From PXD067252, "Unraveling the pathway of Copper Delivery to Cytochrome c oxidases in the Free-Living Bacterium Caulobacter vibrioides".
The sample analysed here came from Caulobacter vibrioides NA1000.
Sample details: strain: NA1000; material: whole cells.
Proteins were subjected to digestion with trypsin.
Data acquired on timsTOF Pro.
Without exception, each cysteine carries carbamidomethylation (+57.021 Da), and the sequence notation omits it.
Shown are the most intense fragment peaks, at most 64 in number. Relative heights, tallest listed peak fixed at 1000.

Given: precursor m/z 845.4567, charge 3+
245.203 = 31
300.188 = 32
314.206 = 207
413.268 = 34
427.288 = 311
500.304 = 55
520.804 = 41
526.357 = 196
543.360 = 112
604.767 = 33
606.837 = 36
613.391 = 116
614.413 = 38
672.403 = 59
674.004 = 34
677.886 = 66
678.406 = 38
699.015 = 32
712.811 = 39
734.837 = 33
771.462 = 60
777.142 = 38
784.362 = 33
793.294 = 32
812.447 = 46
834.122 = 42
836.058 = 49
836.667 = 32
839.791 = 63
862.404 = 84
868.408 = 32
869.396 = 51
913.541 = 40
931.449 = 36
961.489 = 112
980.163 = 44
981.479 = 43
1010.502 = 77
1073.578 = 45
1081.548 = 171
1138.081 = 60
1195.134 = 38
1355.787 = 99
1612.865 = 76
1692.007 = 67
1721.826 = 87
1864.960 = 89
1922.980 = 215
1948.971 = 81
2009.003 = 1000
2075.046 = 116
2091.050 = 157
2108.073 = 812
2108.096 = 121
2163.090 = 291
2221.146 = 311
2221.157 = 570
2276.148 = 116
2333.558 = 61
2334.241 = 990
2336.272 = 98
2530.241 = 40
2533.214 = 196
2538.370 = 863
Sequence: TVIIVSGHDEEVRGEGAQAAAALLK
Conf.: 0.99
Molecular formula: C109H184N32O37 | Calculated mass: 2533.3500 Da | Precursor error: -0.7 ppm | Explained intensity: 56% | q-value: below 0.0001 | Source protein: Carboxypeptidase S (CCNA_00773, A0A0H3C6J6) | Species: Caulobacter vibrioides | Neutral mass: 2533.348 Da | Order not fixed by the main ion series: T1-V2, H8-D9, V12-E15, G16-A19, L24-K25
Matched peaks:
2009.003  y20
2334.241  y23
2108.073  y21
2221.157  y22
427.288  b4
314.206  b3
526.357  b5
1081.548  b22^2
2091.050  b21
613.391  b6
961.489  y19^2
1864.960  y18
1948.971  b19
1010.502  b20^2
1612.865  y16
677.886  y14^2
839.791  precursor-NH3^3
1138.081  b23^2
913.541  y10